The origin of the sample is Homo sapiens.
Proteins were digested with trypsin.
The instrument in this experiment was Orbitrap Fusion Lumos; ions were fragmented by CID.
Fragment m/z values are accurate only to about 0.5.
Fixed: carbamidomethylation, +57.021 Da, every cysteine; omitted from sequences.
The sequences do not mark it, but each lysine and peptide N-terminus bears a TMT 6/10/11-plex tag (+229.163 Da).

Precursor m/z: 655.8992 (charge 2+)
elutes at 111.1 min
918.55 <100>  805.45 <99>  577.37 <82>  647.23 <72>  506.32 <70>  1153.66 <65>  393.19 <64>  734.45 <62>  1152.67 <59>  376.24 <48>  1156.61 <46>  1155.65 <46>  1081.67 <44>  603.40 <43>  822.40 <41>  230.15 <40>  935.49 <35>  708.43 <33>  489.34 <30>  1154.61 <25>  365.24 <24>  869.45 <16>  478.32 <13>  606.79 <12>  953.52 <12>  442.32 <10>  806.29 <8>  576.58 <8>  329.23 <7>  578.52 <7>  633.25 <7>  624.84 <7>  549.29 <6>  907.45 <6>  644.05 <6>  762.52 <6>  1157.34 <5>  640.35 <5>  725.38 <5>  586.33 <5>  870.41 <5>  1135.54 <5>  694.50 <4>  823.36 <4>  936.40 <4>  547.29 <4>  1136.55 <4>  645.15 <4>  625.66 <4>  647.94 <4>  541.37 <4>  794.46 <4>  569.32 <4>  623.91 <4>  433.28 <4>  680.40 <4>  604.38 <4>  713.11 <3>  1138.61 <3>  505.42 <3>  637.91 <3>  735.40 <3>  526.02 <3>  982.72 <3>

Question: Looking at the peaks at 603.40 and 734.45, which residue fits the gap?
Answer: The spacing of 131.05 matches methionine (M), whose residue mass is 131.04.

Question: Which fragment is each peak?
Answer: 376.24 [y1], 489.34 [y2], 603.40 [y3], 734.45 [y4], 805.45 [y5], 918.55 [y6], 393.19 [b1], 506.32 [b2], 577.37 [b3], 708.43 [b4], 822.40 [b5], 935.49 [b6], 586.33 [y3-NH3], 365.24 [a1], 478.32 [a2], 549.29 [a3], 680.40 [a4], 794.46 [a5], 647.23 [prec-H2O++], 578.52 [b3 isotope], 604.38 [y3 isotope], 735.40 [y4 isotope], 806.29 [y5 isotope], 823.36 [b5 isotope], 936.40 [b6 isotope]

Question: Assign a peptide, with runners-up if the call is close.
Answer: YLAMNLK [0.99]

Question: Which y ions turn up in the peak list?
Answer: y1, y2, y3, y4, y5 and y6.

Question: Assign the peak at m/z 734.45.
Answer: The m/z 734.45 peak is y4, meaning the last 4 residues (MNLK), charge 1+.

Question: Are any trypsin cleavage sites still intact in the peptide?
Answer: No, none.

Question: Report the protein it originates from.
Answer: eIF-2-alpha kinase GCN2 (EIF2AK4, Q9P2K8), residues 361 to 367.